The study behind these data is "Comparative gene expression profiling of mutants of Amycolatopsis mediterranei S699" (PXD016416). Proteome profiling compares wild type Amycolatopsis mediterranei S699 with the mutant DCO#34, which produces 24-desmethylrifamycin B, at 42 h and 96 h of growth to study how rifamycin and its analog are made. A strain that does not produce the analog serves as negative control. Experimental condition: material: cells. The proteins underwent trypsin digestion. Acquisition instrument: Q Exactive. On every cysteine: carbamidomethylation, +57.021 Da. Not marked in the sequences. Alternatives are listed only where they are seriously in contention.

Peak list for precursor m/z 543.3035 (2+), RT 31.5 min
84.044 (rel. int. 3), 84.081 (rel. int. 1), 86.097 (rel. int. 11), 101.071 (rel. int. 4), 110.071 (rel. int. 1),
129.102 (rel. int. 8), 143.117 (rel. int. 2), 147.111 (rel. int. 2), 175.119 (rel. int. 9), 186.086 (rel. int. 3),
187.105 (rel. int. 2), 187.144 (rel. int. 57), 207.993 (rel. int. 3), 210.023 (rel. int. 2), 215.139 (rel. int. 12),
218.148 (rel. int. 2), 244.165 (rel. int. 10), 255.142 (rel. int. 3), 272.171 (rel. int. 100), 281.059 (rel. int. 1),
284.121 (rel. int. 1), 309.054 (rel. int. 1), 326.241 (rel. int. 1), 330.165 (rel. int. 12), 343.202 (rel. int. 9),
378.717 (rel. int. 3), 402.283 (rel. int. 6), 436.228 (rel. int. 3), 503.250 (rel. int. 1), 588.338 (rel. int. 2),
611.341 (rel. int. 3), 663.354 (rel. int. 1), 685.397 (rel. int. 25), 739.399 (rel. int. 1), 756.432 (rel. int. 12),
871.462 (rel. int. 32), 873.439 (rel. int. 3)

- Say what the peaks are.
  * 84.081 = immonium K-NH3
* 86.097 = immonium L/I
* 175.119 = y(1)
* 187.144 = a(2)
* 215.139 = b(2)
* 284.121 = internal DAP
* 330.165 = b(3)
* 343.202 = y(6)++
* 378.717 = y(7)++
* 402.283 = y(3)
* 436.228 = y(8)++
* 588.338 = y(5)
* 685.397 = y(6)
* 739.399 = y(7)-NH3
* 756.432 = y(7)
* 871.462 = y(8)

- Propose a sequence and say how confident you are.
  * TIDAPADKVR (0.99)

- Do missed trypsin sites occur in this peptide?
  Cleavage was missed after K8, for a total of 1.

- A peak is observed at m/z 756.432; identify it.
  The peak at m/z 756.432 is assigned to y(7), which represents the last 7 residues (APADKVR), charge 1+.